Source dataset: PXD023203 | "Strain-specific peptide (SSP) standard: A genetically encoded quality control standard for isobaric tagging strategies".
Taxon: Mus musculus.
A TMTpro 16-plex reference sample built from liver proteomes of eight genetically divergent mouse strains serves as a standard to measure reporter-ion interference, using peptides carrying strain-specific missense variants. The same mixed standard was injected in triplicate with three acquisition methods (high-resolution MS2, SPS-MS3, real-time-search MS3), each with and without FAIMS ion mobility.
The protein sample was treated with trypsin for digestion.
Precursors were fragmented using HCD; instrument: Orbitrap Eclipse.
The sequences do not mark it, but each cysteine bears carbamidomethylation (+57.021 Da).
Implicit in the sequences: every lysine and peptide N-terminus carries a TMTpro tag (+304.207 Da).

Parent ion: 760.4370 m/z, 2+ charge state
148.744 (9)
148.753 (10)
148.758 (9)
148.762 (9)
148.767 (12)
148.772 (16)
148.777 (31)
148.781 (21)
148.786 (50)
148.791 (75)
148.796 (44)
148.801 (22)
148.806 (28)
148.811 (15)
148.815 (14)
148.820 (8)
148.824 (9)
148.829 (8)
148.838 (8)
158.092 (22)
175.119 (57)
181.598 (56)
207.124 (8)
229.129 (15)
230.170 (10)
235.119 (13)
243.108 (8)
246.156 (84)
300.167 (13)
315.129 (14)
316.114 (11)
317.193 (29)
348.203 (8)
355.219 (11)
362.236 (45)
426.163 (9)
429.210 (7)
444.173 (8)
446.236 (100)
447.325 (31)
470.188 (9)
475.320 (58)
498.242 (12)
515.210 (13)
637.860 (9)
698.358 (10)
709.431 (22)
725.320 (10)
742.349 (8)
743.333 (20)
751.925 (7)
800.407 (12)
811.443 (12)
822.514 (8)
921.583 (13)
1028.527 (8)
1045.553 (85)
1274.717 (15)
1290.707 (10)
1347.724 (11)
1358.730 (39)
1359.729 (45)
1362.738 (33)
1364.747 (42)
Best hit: GIPHLVTHDAR
ID confidence: 0.99
Modified residues: only the fixed ones
Molecular formula: C61[13C]7H111N19[15N]2O18
Monoisotopic mass: 1518.8592 Da
Explained intensity: 36%
Bonds covered: 8 of 10
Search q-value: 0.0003
Neutral mass: 1518.859 Da
Peak labels:
y_1+: 175.12
y_2+: 246.16
y_4+: 498.24
y_6+: 698.36
y_7+: 811.44
y_9+: 1045.55
b_1+: 362.24
b_2+: 475.32
b_4+: 709.43
b_5+: 822.51
b_6+: 921.58
b_9+: 1274.72
b_9++: 637.86
y_1-NH3+: 158.09
y_2-NH3+: 229.13
y_9-NH3+: 1028.53
a_2+: 447.33
prec-NH3++: 751.93
internal IPH: 348.20